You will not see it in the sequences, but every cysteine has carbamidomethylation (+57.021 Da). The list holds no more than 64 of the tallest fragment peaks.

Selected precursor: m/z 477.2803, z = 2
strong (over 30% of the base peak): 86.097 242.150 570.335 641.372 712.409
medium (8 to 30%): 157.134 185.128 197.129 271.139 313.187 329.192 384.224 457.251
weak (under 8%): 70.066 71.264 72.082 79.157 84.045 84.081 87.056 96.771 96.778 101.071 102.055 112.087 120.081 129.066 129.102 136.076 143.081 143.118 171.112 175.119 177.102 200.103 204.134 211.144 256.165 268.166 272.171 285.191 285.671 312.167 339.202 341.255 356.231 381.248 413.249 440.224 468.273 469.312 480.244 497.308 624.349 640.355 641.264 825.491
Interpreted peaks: 86.097 L/I immonium, 641.372 y6, 712.409 y7, 242.150 b3, 570.335 y5, 457.251 y4, 329.192 y3, 185.128 int AL, 313.187 b4, 157.134 int AL-CO, 384.224 b5, 101.071 a2, 129.066 b2, 285.191 a4, 70.066 P immonium, 256.165 int ALA, 175.119 y1, 825.491 y8, 356.231 a5, 312.167 y3-NH3, 440.224 y4-NH3, 272.171 y2, 469.312 a6, 468.273 precursor-H2O++, 624.349 y6-NH3, 84.045 Q-NH3 immonium, 285.671 y5++, 143.081 int AA, 413.249 y8++, 112.087 R-NH3 immonium, 497.308 b6
Suggested sequence: GALAAIQGPR
Confidence in the match: high
Precursor error: +0.7 ppm
Bonds covered: 8 of 9
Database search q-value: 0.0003
Precursor neutral mass: 952.546 Da

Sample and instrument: Digestion of the proteins employed trypsin. The instrument in this experiment was Q Exactive; ions were fragmented by HCD.